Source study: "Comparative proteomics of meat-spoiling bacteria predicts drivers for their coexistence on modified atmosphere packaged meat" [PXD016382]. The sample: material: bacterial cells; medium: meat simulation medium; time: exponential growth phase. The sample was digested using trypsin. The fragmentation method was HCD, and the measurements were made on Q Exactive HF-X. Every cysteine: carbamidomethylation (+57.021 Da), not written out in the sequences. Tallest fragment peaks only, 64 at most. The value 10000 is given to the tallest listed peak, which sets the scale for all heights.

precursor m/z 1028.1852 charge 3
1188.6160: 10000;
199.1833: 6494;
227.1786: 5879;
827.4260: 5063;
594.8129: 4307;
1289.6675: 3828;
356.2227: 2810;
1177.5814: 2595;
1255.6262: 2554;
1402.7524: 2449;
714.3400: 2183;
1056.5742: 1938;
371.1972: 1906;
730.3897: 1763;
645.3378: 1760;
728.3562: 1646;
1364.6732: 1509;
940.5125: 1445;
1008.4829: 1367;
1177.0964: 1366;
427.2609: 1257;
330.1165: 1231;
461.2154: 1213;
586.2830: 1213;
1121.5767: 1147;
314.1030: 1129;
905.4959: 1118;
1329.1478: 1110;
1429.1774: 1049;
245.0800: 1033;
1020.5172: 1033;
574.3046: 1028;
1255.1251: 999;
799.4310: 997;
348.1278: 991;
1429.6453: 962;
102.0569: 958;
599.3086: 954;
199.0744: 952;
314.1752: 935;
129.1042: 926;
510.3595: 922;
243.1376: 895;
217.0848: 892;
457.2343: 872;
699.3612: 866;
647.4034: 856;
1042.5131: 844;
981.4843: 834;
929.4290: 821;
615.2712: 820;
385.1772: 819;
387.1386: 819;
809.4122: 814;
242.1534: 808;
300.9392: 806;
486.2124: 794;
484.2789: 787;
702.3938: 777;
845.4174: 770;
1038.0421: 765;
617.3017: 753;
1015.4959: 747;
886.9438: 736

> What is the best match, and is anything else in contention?
ILEAM[Oxidation]GVDYIDESEVLTPADEEHHLLK
Certainty: 0.99
Lower-ranked matches: none

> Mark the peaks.
102.0569	imm E
129.1042	y1-H2O+
199.0744	internal ES-H2O
199.1833	a2+
217.0848	internal ES
227.1786	b2+
243.1376	internal LE
245.0800	internal DE
314.1752	internal LEA
330.1165	internal EAM[Oxidation]-H2O
348.1278	internal EAM[Oxidation]
356.2227	b3+
385.1772	internal TPAD
427.2609	b4+
461.2154	internal LEAM[Oxidation]
594.8129	y10++
645.3378	y11++
647.4034	y5+
702.3938	a7+
730.3897	b7+
845.4174	b8+
905.4959	y7+
981.4843	y17++
1008.4829	b9+
1020.5172	y8+
1121.5767	b10+
1188.6160	y10+
1255.1251	y22++
1255.6262	y22++ iso1
1289.6675	y11+
1402.7524	y12+

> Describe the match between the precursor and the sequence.
m/z (calc) = 1028.1690; error = +15.7 ppm.

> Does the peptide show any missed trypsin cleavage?
Count: 0.

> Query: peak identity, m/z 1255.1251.
The peak at m/z 1255.1251 is assigned to y22++, which represents the last 22 residues (GVDYIDESEVLTPADEEHHLLK), charge 2+.

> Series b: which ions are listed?
b2, b3, b4, b7, b8, b9 and b10.